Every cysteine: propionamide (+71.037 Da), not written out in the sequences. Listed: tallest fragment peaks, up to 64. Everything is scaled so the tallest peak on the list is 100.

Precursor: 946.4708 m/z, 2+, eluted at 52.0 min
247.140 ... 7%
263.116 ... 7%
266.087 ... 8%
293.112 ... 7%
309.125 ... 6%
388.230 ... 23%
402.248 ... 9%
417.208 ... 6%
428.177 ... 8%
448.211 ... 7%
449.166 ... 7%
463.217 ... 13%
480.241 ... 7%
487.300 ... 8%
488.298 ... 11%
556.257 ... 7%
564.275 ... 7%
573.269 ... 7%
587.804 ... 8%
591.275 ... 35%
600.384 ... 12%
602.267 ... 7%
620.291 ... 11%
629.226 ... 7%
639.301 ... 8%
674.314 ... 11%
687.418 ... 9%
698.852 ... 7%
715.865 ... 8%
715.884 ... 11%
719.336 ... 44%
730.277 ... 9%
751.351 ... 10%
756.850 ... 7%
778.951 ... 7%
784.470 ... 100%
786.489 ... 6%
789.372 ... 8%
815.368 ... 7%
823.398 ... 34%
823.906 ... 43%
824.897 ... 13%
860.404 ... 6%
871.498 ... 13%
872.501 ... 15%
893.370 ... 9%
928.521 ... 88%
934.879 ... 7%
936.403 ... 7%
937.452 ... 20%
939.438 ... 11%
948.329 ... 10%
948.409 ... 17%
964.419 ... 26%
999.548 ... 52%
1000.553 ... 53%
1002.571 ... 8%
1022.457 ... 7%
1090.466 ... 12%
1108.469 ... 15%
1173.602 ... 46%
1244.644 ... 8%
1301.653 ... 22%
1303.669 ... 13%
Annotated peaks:
388.230  y(4)
487.300  y(5) +V
600.384  y(6) +L
687.418  y(7) +S
784.470  y(8) +P
871.498  y(9) +S
928.521  y(10) +G
999.548  y(11) +A
1173.602  y(12) +C
1244.644  y(13) +A
1301.653  y(14) +G
823.398  y(17) 2+ +TDQ
247.140  b(2) +FV
463.217  b(4) +TD
591.275  b(5) +Q
719.336  b(7) +GA
893.370  b(8) +C
964.419  b(9) +A
1108.469  b(11) +GS
573.269  b(5)-H2O
1090.466  b(11)-H2O
937.452  precursor-H2O 2+
823.906  y(17) 2+ M+1
1000.553  y(11) M+1
Hits:
1. FVTDQGACAGSPSLVAAAR 99%
Mods: only the fixed ones | Chemical formula: C80H130N24O27S | Calculated mass: 1890.9258 Da | Mass error: +0.7 ppm | Cleavages seen: 13 of 18 | Taxon: Homo sapiens | Neutral mass: 1890.927 Da

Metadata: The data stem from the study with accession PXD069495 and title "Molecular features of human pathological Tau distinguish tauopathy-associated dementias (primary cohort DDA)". Source species: Homo sapiens. The sample: material: cerebral cortex; clinical group: chronic traumatic encephalopathy; extract: sarkosyl-insoluble fraction. Proteins were subjected to digestion with trypsin. Instrument: timsTOF Pro.